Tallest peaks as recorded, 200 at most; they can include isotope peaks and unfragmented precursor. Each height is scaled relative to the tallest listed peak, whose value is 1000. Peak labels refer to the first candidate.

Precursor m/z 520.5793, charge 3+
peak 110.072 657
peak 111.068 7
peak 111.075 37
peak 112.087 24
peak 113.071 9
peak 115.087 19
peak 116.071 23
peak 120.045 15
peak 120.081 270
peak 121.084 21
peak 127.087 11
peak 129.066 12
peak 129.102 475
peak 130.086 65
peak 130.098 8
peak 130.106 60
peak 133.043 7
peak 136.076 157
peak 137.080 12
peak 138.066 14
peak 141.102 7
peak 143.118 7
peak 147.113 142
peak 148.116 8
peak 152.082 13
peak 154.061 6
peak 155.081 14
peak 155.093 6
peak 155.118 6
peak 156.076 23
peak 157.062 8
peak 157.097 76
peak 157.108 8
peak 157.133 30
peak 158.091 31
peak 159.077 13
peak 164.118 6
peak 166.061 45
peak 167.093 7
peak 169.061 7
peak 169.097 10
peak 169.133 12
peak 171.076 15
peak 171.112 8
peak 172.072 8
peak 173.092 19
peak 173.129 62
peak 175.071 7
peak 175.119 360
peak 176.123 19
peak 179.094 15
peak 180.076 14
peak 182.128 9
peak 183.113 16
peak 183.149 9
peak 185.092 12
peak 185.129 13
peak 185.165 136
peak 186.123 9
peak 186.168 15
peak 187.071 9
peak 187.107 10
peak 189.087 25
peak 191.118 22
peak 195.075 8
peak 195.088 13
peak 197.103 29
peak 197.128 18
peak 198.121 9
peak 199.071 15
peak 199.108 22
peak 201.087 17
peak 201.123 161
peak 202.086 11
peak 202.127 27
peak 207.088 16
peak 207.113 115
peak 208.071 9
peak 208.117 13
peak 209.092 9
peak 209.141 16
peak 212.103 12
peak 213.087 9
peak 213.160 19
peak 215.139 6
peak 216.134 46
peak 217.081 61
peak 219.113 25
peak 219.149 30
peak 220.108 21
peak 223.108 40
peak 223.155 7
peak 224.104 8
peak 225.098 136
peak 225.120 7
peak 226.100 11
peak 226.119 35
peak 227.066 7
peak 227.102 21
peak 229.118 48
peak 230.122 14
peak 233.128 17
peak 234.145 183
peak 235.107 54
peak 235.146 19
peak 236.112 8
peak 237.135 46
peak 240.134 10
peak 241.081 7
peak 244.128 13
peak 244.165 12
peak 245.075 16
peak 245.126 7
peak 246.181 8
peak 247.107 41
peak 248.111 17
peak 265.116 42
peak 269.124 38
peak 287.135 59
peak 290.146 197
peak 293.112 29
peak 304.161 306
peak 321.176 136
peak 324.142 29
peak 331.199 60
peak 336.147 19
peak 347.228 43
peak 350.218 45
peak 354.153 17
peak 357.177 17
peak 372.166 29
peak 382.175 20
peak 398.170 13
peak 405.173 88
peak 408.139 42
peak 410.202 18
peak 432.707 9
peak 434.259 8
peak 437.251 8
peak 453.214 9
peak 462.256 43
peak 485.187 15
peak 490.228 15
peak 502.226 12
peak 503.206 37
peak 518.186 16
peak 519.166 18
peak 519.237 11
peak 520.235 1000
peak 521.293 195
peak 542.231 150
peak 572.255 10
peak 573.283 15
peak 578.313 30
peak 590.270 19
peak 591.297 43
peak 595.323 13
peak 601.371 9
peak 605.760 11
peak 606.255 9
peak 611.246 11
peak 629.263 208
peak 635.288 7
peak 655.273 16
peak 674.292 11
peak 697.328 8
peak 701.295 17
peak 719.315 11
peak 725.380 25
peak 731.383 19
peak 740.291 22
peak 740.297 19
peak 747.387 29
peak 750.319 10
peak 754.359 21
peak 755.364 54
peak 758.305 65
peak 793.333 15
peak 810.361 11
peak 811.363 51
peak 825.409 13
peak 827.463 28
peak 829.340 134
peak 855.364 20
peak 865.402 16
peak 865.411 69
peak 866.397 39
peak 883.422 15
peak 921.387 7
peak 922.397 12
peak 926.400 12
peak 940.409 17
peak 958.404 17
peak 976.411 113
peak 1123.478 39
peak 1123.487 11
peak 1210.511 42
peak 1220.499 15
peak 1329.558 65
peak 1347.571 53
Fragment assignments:
175.119,y1
290.146,y2
405.173,y3
542.231,y4
629.263,y5
758.305,y6
829.340,y7
976.411,y8
1123.478,y9
1210.511,y10
605.760,y10^2
1347.571,y11
674.292,y11^2
213.160,b2
350.218,b3
437.251,b4
731.383,b6
157.108,y1-H2O
158.091,y1-NH3
740.297,y6-H2O
958.404,y8-H2O
1329.558,y11-H2O
185.165,a2
173.092,internal-AE-CO
189.087,internal-ES-CO
191.118,internal-FA-CO
197.103,internal-HS-CO
199.071,internal-ES-H2O
201.087,internal-AE
207.088,internal-HS-H2O
207.113,internal-SF-CO
209.141,internal-VH-CO
217.081,internal-ES
219.113,internal-FA
225.098,internal-HS
235.107,internal-SF
237.135,internal-VH
354.153,internal-HSF-H2O
372.166,internal-HSF
382.175,internal-SFF
453.214,internal-SFFA
519.237,internal-HSFF
110.072,immonium H
112.087,immonium R-NH3
120.081,immonium F
111.075,immonium H iso1
121.084,immonium F iso1
176.123,y1 iso1
186.168,a2 iso1
208.117,internal-SF-CO iso1
226.100,internal-HS iso1
236.112,internal-SF iso1
Likeliest peptide: IVHSFFAESHDDR
Certainty: near certain, 99%
Modifications: none | Chemical formula: C69H98N20O22 | Monoisotopic mass: 1558.7165 Da | Bonds covered: 11 of 12 | Precursor neutral mass: 1558.716 Da

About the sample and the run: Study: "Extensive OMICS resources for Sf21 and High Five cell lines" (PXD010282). The study's record names Spodoptera frugiperda and Trichoplusia ni. Experimental condition: strain: Sf21; material: cells; extract: tryptic peptides, high pH reversed-phase prefractionated; method: MaxQuant Andromeda peak list, HCD FTMS. Proteins were digested with trypsin. Charge deconvolution was applied to those fragments whose charge was readable.